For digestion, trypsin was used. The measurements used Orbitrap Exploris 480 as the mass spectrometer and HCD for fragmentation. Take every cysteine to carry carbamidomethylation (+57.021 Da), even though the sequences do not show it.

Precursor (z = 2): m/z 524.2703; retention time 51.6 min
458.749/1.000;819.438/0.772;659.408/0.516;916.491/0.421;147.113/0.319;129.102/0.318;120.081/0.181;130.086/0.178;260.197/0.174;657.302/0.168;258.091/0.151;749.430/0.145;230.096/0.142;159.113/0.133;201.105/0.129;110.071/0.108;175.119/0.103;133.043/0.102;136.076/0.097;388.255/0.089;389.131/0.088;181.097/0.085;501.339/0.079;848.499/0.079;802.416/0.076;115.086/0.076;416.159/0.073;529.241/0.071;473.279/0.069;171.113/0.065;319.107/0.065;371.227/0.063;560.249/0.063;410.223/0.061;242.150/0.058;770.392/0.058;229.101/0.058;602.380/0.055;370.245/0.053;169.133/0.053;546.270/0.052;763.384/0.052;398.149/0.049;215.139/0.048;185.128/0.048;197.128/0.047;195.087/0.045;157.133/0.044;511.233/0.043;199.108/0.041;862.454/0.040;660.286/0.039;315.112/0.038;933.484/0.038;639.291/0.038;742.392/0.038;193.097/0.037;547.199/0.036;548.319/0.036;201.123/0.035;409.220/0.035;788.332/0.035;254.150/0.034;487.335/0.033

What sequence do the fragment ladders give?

Charge 2+ and m/z 524.2703 put the neutral mass of the precursor at 1046.526 Da.

With water plus a proton (19.018) as the starting point, the y ladder from the C-terminus reads:
y1 147.113: +128.095 = K
y2 260.197: +113.084 = L/I
y3 388.255: +128.058 = Q
y4 501.339: +113.084 = L/I
y5 602.380: +101.041 = T
y6 659.408: +57.028 = G
y7 819.438: +160.030 = C(+57.02)
y8 916.491: +97.053 = P
MH+ exceeds the last y ion by 131.04, corresponding to M

Start at 1.007 (a proton) and follow the b series from the N-terminus:
b2 229.101: +228.094 = a mass that would fit D + L/I, or E + V, or M + P, or N + N
b3 389.131: +160.030 = C(+57.02)
b5 547.199: +158.068 = a mass that would fit A + S, or G + T
b6 660.286: +113.087 = L/I
From the final b ion to the full peptide (MH+, water subtracted): 369.24 = residues not identified by this step

Match: MPCGTLQLK, calculated mass 1046.525 Da. The ladders do not distinguish L from I.

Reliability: very high, 99%
Peak annotations: 147.11 = y1, 260.20 = y2, 388.26 = y3, 501.34 = y4, 602.38 = y5, 659.41 = y6, 819.44 = y7, 410.22 = y7 2+, 916.49 = y8, 458.75 = y8 2+, 229.10 = b2, 389.13 = b3, 547.20 = b5, 660.29 = b6, 129.10 = y1-H2O, 130.09 = y1-NH3, 370.25 = y3-H2O, 371.23 = y3-NH3, 802.42 = y7-NH3, 201.11 = a2, 197.13 = int(TL-H2O), 215.14 = int(TL), 230.10 = int(PC-CO), 242.15 = int(LQ), 258.09 = int(PC), 315.11 = int(PCG), 319.11 = int(CGT), 416.16 = int(PCGT), 529.24 = int(PCGTL), 657.30 = int(PCGTLQ), 133.04 = C(cam) immonium